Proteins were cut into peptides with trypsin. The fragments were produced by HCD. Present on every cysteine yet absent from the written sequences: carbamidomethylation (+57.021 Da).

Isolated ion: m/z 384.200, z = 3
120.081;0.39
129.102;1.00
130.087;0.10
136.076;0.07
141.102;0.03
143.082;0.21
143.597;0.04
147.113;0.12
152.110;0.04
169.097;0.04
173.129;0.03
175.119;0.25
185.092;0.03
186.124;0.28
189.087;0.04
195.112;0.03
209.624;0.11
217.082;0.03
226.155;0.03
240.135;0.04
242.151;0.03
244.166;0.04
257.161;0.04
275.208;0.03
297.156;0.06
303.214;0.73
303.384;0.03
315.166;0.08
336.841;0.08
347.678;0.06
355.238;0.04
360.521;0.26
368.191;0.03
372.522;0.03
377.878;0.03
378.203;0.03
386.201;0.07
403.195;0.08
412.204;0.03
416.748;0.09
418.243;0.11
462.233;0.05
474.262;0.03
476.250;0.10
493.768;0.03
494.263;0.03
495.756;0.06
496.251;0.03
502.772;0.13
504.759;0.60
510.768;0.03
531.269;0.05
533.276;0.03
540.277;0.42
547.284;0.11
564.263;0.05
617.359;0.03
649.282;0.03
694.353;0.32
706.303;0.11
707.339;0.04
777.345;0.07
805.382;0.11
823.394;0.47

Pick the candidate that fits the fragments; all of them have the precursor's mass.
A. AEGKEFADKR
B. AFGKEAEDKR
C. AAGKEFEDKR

(C)
b and y ion matches: 7 for A, 8 for B and 14 for C.

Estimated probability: 99%
Identified fragments: 120.081 = F immonium, 143.082 = b2+, 143.597 = y2-NH3++, 152.110 = y2++, 175.119 = y1+, 186.124 = internal-GK, 209.624 = y3++, 257.161 = internal-AGK, 297.156 = internal-GKE-H2O, 303.214 = y2+, 315.166 = internal-GKE, 336.841 = y8+++, 347.678 = y5++, 360.521 = y9+++, 386.201 = internal-AGKE, 403.195 = y6-H2O++, 412.204 = y6++, 418.243 = y3+, 462.233 = internal-GKEF, 476.250 = y7++, 495.756 = y8-H2O++, 496.251 = y8-NH3++, 504.759 = y8++, 531.269 = y9-H2O++, 540.277 = y9++, 547.284 = y4+, 694.353 = y5+, 805.382 = y6-H2O+, 823.394 = y6+